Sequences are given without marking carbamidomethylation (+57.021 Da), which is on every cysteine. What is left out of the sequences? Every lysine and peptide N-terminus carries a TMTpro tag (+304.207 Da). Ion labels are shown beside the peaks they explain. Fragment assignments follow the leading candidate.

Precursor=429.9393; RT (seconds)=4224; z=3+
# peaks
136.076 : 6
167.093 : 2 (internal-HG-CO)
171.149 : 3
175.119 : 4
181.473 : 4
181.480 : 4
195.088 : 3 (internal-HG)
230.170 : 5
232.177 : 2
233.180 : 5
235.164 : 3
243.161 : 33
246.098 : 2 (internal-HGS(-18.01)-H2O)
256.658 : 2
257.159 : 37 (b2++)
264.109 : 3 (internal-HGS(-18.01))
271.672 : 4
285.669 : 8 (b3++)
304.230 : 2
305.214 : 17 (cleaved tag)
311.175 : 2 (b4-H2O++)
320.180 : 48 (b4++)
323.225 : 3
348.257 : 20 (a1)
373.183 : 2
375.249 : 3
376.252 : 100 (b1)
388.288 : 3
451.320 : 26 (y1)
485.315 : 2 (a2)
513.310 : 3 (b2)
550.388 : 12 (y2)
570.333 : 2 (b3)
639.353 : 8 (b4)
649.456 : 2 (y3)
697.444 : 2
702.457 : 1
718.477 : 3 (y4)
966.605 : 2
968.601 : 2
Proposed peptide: AHGS(-18.01)VVK, 0.90
Mods: dehydration on S4
Formula: C46[13C]14H100N12[15N]4O14
Calculated monoisotopic mass: 1286.7956 Da
Cleavages seen: 6 of 6
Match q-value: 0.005
From protein: Cytochrome c oxidase subunit 4 isoform 1, mitochondrial (Cox4i1, P19783)
Precursor neutral mass: 1286.796 Da
Order not fixed by the main ion series: none

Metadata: The study's record names Homo sapiens and Mus musculus. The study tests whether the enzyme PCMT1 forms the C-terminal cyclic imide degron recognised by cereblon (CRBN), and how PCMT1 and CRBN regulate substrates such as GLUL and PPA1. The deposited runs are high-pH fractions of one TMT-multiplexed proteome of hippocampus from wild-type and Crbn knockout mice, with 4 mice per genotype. Experimental condition: run type: fraction series; material: hippocampus; tmt channels: wild type and Crbn knockout mice (4 each); fraction: 10. The protein sample was treated with trypsin for digestion. The instrument in this experiment was Orbitrap Eclipse; ions were fragmented by HCD.